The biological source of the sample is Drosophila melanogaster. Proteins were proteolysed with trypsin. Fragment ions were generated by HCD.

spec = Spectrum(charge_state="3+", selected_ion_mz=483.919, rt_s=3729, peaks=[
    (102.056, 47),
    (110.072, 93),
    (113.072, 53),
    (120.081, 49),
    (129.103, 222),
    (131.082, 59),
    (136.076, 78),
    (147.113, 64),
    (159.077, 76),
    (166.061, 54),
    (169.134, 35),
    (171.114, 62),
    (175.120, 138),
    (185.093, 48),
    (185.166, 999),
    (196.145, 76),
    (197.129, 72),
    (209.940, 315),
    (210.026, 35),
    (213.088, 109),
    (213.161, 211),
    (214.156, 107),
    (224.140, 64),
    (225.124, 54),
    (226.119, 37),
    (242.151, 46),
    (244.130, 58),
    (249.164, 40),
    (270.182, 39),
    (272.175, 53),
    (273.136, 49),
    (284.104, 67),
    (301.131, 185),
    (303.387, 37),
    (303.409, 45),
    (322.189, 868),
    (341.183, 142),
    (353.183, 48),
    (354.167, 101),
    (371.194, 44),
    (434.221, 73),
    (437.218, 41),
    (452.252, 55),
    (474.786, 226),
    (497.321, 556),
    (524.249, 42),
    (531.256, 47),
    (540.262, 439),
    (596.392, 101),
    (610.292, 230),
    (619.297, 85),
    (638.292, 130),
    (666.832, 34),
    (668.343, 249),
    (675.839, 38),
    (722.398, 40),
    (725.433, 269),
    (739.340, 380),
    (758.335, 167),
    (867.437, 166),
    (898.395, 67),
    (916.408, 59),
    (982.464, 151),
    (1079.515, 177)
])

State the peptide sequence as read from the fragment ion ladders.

The 3+ precursor at m/z 483.919 corresponds to a neutral mass of 1448.735 Da.

y ladder, starting at 19.018 for water plus a proton, read from the C-terminus:
y1 175.120: +156.102 = R
y2 322.189: +147.069 = F
y3 437.218: +115.029 = D
y4 524.249: +87.031 = S
y5 638.292: +114.043 = N
y6 739.340: +101.048 = T
y7 867.437: +128.097 = K
y8 982.464: +115.027 = D
y9 1079.515: +97.051 = P
Delta mass, final y ion to intact peptide (MH+): 370.23 = unidentified residues

We read the b series from the N-terminus, starting from a proton (1.007):
b2 213.161: +212.154 = possibly L/I + V (order not shown)
b3 270.182: +57.021 = G

From b 270.182, y 1079.515 and the neutral mass: 101.05 = T

These steps get as far as [212.154]GTPDKTNSDFR, leaving the gaps open.

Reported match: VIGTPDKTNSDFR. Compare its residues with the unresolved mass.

Gap 212.154 -> VI (212.152)
Its calculated mass is 1448.726 Da, and the precursor gives 1448.735.

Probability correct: 99%
Peak assignments:
- 120.081: immonium F
- 131.082: internal GT-CO
- 159.077: internal GT
- 171.114: internal IG
- 175.120: y1
- 185.093: internal PD-CO
- 185.166: a2
- 213.088: internal PD
- 213.161: b2
- 244.130: internal DK
- 270.182: b3
- 322.189: y2
- 341.183: internal PDK
- 434.221: y7++
- 437.218: y3
- 524.249: y4
- 531.256: y9-H2O++
- 540.262: y9++
- 610.292: y11-H2O++
- 619.297: y11++
- 638.292: y5
- 666.832: y12-H2O++
- 675.839: y12++
- 739.340: y6
- 867.437: y7
- 982.464: y8
- 1079.515: y9